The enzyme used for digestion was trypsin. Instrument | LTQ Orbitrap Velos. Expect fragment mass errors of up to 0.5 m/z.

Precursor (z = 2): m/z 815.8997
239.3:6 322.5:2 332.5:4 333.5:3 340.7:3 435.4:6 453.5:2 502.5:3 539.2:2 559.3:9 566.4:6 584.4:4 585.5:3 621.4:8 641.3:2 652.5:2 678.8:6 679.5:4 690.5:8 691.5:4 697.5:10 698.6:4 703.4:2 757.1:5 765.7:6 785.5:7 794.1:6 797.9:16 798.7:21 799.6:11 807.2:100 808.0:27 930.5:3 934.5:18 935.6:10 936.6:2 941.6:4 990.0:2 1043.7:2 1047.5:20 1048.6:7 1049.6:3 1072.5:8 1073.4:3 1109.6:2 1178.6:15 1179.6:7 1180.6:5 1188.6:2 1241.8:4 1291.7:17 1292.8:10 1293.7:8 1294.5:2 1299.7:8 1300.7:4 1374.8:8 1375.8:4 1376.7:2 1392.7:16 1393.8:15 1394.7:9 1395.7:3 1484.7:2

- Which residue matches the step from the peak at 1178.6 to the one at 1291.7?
  Peak-to-peak difference 113.1; matches leucine or isoleucine (L/I), residue mass 113.1.

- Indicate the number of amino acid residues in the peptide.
  15 amino acid residues.

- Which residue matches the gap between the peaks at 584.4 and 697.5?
  Spacing 113.1 -> leucine or isoleucine (L/I), residue mass 113.1.

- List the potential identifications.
  * THTLMLDEMGGIGQK (confidence 99%)

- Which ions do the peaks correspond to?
  b2 (239.3) | b4-H2O (435.4) | y5 (502.5) | y6 (559.3) | b5-H2O (566.4) | b5 (584.4) | b6-H2O (679.5) | y7 (690.5) | y7 isotope (691.5) | b6 (697.5) | b6 isotope (698.6) | parent-H2O^2+ (807.2) | y9 (934.5) | y9 isotope (935.6) | b8 (941.6) | y10 (1047.5) | y10 isotope (1048.6) | b9 (1072.5) | b9 isotope (1073.4) | y11 (1178.6) | y11 isotope (1179.6) | y12 (1291.7) | y12 isotope (1292.8) | b12 (1299.7) | b12 isotope (1300.7) | y13-H2O (1374.8) | y13 (1392.7) | y13 isotope (1393.8) | b14 (1484.7)

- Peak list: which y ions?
  y5, y6, y7, y9, y10, y11, y12 and y13.